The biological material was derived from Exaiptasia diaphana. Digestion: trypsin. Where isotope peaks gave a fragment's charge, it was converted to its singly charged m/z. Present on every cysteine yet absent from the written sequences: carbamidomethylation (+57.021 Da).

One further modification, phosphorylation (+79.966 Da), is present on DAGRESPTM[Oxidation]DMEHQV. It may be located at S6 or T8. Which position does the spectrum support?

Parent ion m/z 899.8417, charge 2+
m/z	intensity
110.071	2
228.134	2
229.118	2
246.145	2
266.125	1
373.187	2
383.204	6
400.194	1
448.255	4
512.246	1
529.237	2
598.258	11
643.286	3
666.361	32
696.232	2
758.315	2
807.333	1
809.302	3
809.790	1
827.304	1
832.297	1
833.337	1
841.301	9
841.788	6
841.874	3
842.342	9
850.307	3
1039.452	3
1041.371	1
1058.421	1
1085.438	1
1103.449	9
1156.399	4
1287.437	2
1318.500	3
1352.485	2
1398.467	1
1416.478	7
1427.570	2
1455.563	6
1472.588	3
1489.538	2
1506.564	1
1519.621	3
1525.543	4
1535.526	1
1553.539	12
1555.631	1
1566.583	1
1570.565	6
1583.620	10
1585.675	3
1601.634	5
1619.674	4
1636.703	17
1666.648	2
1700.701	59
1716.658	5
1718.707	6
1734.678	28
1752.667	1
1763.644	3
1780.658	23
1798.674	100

Take b(6)+ at 696.232 and y(9)+ at 1103.449: this evidence fits S6 and not T8. The modified residue is S6: DAGRES[Phospho]PTM[Oxidation]DMEHQV.

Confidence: 99%
Peak identities: 246.145 -> y(2)+, 383.204 -> y(3)+, 512.246 -> y(4)+, 643.286 -> y(5)+, 758.315 -> y(6)+, 1103.449 -> y(9)+, 400.194 -> b(4)+, 529.237 -> b(5)+, 696.232 -> b(6)+, 1041.371 -> b(9)+, 1156.399 -> b(10)+, 1287.437 -> b(11)+, 1416.478 -> b(12)+, 1553.539 -> b(13)+, 841.301 -> b(14)++, 228.134 -> y(2)-H2O+, 229.118 -> y(2)-NH3+, 1039.452 -> y(9)-CH4SO+, 1085.438 -> y(9)-H2O+, 1585.675 -> y(14)-H3PO4+, 598.258 -> b(6)-H3PO4+, 1058.421 -> b(10)-H3PO4+, 1318.500 -> b(12)-H3PO4+, 1352.485 -> b(12)-CH4SO+, 1398.467 -> b(12)-H2O+, 1455.563 -> b(13)-H3PO4+, 1489.538 -> b(13)-CH4SO+, 1535.526 -> b(13)-H2O+, 1583.620 -> b(14)-H3PO4+, 832.297 -> b(14)-H2O++, 1525.543 -> a(13)+, 1798.674 -> p+, 110.071 -> imm. H